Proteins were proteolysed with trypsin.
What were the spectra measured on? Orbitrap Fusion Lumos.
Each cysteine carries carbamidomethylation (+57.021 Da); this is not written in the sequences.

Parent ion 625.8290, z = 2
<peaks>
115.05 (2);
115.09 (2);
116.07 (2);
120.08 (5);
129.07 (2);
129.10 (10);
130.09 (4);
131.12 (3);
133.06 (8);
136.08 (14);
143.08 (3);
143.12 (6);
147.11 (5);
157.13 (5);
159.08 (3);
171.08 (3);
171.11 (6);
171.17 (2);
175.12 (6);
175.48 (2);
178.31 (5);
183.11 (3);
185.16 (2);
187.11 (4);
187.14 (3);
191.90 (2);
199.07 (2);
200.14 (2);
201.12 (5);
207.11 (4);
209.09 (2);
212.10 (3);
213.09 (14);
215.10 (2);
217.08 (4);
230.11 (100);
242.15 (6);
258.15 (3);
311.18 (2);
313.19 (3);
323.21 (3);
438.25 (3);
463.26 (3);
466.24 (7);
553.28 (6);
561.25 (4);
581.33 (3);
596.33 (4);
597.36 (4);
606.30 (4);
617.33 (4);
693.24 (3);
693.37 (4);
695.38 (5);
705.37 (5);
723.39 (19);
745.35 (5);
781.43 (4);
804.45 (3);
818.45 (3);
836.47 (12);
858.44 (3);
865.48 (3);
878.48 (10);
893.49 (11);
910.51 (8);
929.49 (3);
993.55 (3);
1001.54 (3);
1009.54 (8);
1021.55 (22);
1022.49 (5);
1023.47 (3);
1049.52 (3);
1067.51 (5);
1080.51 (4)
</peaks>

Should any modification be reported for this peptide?
No, nothing to report.

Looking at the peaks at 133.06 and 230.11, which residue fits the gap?
The distance between the peaks is 97.05, which fits the residue mass of proline (P), 97.05.

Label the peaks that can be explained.
115.05: y1-H2O; 133.06: y1; 143.12: int GL-CO; 159.08: b2; 171.11: int GL; 212.10: y2-H2O; 213.09: y2-NH3; 230.11: y2; 258.15: int SAV; 311.18: b4-H2O; 438.25: b10-H2O^2; 466.24: b5; 553.28: b6; 606.30: b7-H2O; 617.33: parent-NH3^2; 705.37: b8-H2O; 723.39: b8; 818.45: b9-H2O; 836.47: b9; 893.49: b10; 1021.55: b11

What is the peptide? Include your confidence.
GTGLHSAVLGQPN
Probability: 99%

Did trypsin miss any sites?
No.

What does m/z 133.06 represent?
The identity of the m/z 133.06 peak is y1: the last residue (N), charge 1+.